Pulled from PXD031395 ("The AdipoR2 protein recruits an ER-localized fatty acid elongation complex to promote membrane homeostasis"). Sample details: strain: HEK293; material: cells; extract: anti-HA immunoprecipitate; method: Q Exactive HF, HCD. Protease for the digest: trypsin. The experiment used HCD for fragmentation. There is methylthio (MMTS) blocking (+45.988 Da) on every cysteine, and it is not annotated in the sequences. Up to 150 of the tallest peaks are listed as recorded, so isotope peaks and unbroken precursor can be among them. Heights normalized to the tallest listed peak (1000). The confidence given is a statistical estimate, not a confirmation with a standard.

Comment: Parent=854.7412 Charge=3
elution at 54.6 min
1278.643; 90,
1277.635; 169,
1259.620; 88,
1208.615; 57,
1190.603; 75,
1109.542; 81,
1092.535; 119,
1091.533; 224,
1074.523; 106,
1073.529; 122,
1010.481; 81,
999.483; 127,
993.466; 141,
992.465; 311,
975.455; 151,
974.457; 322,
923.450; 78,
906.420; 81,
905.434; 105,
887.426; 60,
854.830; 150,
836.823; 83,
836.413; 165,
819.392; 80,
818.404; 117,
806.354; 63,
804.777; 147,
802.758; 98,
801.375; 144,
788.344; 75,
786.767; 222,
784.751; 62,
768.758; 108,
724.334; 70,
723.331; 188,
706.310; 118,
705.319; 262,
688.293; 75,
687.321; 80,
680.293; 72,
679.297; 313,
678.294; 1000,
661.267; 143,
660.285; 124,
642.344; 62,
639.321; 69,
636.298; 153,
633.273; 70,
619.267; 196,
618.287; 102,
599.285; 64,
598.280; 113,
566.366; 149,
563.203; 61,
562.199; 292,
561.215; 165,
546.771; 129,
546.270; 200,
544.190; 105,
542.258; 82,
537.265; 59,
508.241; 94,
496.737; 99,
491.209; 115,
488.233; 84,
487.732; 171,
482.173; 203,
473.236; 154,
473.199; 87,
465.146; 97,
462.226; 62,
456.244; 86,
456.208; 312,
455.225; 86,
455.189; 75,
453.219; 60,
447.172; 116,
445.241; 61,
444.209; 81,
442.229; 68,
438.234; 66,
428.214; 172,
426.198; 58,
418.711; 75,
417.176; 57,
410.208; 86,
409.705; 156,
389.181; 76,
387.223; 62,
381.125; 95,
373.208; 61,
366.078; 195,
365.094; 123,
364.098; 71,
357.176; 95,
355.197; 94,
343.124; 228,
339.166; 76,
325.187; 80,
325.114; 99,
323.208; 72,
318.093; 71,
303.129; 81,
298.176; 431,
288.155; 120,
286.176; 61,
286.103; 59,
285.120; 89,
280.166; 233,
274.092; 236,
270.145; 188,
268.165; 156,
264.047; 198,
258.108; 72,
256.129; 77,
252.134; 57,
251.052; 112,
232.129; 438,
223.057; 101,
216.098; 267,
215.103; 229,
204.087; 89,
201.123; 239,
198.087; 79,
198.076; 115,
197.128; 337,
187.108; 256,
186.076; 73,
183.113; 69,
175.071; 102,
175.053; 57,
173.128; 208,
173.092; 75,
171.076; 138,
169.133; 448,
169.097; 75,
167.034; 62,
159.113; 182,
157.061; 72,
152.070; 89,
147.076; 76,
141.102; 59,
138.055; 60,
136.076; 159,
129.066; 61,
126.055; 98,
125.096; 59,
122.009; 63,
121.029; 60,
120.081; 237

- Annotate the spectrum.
  232.129: y2
381.125: y3
482.173: y4
678.294: y6
806.354: y7
216.098: b2
303.129: b3
473.236: b5
636.298: b6
723.331: b7
836.413: b8
923.450: b9
1010.481: b10
1109.542: b11
1208.615: b12
215.103: y2-NH3
364.098: y3-NH3
465.146: y4-NH3
660.285: y6-H2O
661.267: y6-NH3
788.344: y7-H2O
198.087: b2-H2O
285.120: b3-H2O
286.103: b3-NH3
343.124: b4-NH3
455.225: b5-H2O
456.208: b5-NH3
618.287: b6-H2O
619.267: b6-NH3
705.319: b7-H2O
706.310: b7-NH3
818.404: b8-H2O
819.392: b8-NH3
905.434: b9-H2O
906.420: b9-NH3
992.465: b10-H2O
1091.533: b11-H2O
1190.603: b12-H2O
1277.635: b13-H2O
445.241: a5
147.076: int SS-CO
157.061: int SS-H2O
159.113: int SV-CO
169.097: int SV-H2O
169.133: int PV-CO
173.128: int SL-CO
175.071: int SS
183.113: int SL-H2O
187.108: int SV
197.128: int PV
201.123: int SL
223.057: int TC-CO
251.052: int TC
264.047: int CN
268.165: int SVV-H2O
270.145: int SLS-H2O
280.166: int PVT-H2O
286.176: int SVV
288.155: int SLS
298.176: int PVT
325.187: int QPV
365.094: int TCN
373.208: int SSVV
387.223: int LSSV
447.172: int PVTC
561.215: int PVTCN
136.076: imm Y
679.297: y6 iso1
724.334: b7 iso1
993.466: b10-H2O iso1
1092.535: b11-H2O iso1
1278.643: b13-H2O iso1

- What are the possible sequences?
  #1 QSSGLYSLSSVVSVTSSSQPVTCNV - 0.99

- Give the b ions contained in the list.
  b2, b3, b5, b6, b7, b8, b9, b10, b11 and b12.

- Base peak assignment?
  Peak m/z 678.294 -> y6: the last 6 residues (PVTCNV), charge 1+.

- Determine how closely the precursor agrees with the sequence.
  Against the calculated m/z of 854.7402, the error is +1.1 ppm.